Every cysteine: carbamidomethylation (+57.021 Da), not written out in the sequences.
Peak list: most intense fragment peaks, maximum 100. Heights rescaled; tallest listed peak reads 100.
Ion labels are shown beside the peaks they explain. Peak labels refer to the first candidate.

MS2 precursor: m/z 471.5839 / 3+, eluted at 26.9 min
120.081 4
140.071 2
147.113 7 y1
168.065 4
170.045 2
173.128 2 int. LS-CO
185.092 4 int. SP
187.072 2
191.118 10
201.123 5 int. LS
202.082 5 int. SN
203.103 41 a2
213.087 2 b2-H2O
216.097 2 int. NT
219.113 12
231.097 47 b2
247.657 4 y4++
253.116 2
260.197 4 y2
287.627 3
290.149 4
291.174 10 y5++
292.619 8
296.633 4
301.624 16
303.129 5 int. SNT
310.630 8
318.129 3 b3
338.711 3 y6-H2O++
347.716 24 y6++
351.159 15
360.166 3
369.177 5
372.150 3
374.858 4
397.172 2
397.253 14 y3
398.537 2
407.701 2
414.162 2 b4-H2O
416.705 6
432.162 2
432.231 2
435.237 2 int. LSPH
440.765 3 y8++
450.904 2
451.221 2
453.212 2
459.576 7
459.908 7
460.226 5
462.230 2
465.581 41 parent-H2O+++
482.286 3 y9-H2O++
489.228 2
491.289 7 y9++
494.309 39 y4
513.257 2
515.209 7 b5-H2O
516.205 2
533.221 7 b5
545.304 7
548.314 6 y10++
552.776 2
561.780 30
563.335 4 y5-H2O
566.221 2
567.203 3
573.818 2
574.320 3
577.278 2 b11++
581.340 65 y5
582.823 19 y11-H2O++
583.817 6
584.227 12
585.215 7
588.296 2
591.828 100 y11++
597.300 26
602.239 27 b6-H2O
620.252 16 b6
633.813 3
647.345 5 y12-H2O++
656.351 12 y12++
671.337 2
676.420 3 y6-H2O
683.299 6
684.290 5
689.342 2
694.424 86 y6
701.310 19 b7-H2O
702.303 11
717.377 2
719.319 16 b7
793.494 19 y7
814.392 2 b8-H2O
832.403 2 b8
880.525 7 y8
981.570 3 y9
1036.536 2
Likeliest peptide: TESNTSVLSPHIK
Confidence: 99%
Elemental formula: C60H101N17O22
Calculated monoisotopic mass: 1411.7307 Da
Explained intensity: 71%
Backbone bonds with an ion: 12 of 12
Residues the ladder does not order: none

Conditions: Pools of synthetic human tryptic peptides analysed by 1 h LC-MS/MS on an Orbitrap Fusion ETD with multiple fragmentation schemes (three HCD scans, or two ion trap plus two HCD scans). Conditions of this sample: run type: standard. Precursor fragmentation: HCD. The sample consists of synthetic peptides.